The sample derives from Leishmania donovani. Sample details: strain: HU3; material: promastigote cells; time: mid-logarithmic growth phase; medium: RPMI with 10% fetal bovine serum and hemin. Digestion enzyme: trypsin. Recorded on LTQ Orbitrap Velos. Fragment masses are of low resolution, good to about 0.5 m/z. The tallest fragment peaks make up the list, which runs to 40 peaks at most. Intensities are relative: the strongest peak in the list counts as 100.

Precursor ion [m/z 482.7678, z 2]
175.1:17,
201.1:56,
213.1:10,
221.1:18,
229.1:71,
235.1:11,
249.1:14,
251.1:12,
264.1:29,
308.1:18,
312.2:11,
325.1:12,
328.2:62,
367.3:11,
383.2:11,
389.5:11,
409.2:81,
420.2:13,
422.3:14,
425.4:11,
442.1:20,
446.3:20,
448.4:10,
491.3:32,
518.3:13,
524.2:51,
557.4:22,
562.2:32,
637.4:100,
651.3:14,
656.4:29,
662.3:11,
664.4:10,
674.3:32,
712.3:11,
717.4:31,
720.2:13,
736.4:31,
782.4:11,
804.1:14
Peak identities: 175.1 (y1 +R), 312.2 (y2 +H), 409.2 (y3 +P), 524.2 (y4 +D), 637.4 (y5 +L), 736.4 (y6 +V), 425.4 (y7²⁺ +L), 229.1 (b2 +DL), 328.2 (b3 +V), 201.1 (a2)
Interpretation: DLVLDPHR
Probability: 0.99
Modified residues: none
Formula: C42H69N13O13
Mass error: +7.5 ppm
Intensity explained: 49%
Order not shown by the fragments: none